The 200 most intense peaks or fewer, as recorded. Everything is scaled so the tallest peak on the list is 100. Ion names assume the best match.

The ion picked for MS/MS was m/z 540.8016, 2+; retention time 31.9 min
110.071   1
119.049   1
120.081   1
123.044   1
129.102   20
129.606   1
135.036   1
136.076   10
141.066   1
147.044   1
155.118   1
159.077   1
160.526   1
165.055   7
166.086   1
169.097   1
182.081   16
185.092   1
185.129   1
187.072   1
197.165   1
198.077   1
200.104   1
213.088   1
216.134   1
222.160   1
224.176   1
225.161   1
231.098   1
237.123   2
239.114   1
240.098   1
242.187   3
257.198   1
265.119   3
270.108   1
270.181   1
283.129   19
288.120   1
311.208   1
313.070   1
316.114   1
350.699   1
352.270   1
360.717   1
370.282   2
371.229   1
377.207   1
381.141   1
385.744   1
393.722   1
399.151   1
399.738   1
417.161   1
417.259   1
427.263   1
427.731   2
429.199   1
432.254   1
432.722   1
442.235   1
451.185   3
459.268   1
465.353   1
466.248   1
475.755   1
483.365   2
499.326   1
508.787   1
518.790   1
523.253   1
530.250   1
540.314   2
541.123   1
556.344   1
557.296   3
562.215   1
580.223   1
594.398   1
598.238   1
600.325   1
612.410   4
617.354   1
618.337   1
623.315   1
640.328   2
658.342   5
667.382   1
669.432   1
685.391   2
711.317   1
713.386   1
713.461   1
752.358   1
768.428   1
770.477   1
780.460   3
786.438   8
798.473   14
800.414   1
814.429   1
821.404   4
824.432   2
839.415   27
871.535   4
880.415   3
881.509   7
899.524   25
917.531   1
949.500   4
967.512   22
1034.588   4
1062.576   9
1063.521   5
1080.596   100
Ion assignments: y1 +Y = 182.08, y2 +T = 283.13, y5 +EGE = 598.24, y6 +L = 711.32, y7 +K = 839.42, y8 +K = 967.51, b2 +IK = 242.19, b3 +K = 370.28, b4 +L = 483.37, b5 +E = 612.41, b6 +G = 669.43, b7 +E = 798.47, b7²⁺ = 399.74, b8 +T = 899.52, y2-H2O = 265.12, y4-H2O = 451.19, y5-H2O = 580.22, y7-H2O = 821.40, y8-H2O = 949.50, b2-H2O = 224.18, b2-NH3 = 225.16, b3-H2O = 352.27, b4-H2O = 465.35, b5-H2O = 594.40, b7-H2O = 780.46, b8-H2O = 881.51, a7 = 770.48, precursor = 1080.60, EG-CO internal = 159.08, EG internal = 187.07, ET-H2O internal = 213.09, ET internal = 231.10, KK internal = 257.20, GET-H2O internal = 270.11, GET internal = 288.12, EGE internal = 316.11, KLE internal = 371.23, EGET internal = 417.16, LEGE internal = 429.20, KKLE internal = 499.33, Imm-Y = 136.08
Best match: IKKLEGETY
Conf.: 0.99
PTMs: none
Intensity explained: 70%
Bonds covered: 8 of 8
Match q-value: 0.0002
Organism: Homo sapiens
Residues the ladder does not order: none

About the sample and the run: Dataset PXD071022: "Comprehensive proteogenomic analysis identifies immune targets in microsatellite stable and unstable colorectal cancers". Sample: Homo sapiens. Sample conditions: material: primary tumor tissue (colon); clinical group: colorectal adenocarcinoma; extract: HLA class I peptides (W6/32 immunoprecipitation). Protease digestion: not performed. The experiment used Orbitrap Ascend as its mass spectrometer.